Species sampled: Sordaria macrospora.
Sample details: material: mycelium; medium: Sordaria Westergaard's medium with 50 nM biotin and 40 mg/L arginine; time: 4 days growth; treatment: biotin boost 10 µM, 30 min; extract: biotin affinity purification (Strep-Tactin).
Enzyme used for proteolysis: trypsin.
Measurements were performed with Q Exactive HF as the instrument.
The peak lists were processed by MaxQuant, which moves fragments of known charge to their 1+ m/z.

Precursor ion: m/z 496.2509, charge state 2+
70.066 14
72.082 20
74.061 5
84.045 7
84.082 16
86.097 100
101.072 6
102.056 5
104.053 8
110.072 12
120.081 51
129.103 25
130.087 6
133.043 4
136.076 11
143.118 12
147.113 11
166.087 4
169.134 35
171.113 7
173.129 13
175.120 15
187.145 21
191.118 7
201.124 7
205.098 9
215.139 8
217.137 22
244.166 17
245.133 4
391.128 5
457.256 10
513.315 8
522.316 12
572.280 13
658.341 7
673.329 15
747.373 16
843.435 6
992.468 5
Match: LMTEC(+57.02)LPK
Confidence: probable
Also possible: nothing close
Calculated monoisotopic mass: 990.4878 Da
Precursor error: -0.6 ppm
Share of listed intensity explained: 46%
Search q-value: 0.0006
Protein's organism: Sordaria macrospora
Observed mass: 990.487 Da
Order not fixed by the main ion series: L1-M2, T3-L6
Fragment annotation: 70.066 = Imm-P, 74.061 = Imm-T, 84.045 = Imm-E-H2O, 84.082 = Imm-K-NH3, 86.097 = Imm-L/I, 102.056 = Imm-E, 104.053 = Imm-M, 129.103 = y1-H2O, 130.087 = y1-NH3, 133.043 = Imm-C(cam), 147.113 = y1, 217.137 = a2, 244.166 = y2, 245.133 = b2, 391.128 = int. TEC(+57.02), 747.373 = y6